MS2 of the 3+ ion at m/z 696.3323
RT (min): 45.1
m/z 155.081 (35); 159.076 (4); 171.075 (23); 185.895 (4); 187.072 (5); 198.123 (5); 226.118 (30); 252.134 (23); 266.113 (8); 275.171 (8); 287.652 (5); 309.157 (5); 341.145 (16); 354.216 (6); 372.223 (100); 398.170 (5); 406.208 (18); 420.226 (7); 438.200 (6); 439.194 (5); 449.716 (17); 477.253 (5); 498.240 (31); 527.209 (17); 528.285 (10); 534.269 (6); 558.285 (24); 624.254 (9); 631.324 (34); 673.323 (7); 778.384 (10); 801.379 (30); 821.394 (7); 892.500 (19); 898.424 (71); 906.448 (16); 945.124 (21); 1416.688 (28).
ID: GEPGPPGPAGFAGPPGADGQ(deam)PGAK (90%)
Modified residues: deamidation on Q20
Monoisotopic mass: 2085.9756 Da
Explained intensity: 69%
Backbone bonds with an ion: 10 of 23
Measured neutral mass: 2085.975 Da
Stretches of unproven order: G1-E2, P3-G4, P6-G13, G16-A17, G19-Q20, G22-K24
Fragment annotation:
* 155.081 = int PG
* 159.076 = a2
* 187.072 = b2
* 226.118 = int GPA
* 252.134 = int PGP
* 266.113 = b3-H2O
* 275.171 = y3
* 309.157 = int GPPG
* 341.145 = b4
* 354.216 = y4-H2O
* 372.223 = y4
* 406.208 = int PGPPG
* 420.226 = int PPGPA
* 438.200 = b5
* 449.716 = y10^2+
* 498.240 = y11^2+
* 527.209 = int PGADGQ(deam)
* 558.285 = y6
* 673.323 = y7
* 801.379 = y9
* 898.424 = y10

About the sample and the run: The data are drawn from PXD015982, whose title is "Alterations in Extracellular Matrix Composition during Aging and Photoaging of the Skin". Cryo-milled skin was extracted step-wise into a cellular fraction (NaCl/CHAPS), a soluble ECM fraction (chaotrope) and an insoluble ECM fraction (CNBr digest). Each fraction was digested by FASP with trypsin and analysed by nanoLC C18 120-min gradient on an LTQ Orbitrap Velos with top-20 CID. Sample conditions: organism: Homo sapiens; material: skin, hip; extract: insoluble ECM fraction (CNBr digest). Protein digestion was performed with trypsin. Run on LTQ Orbitrap Velos.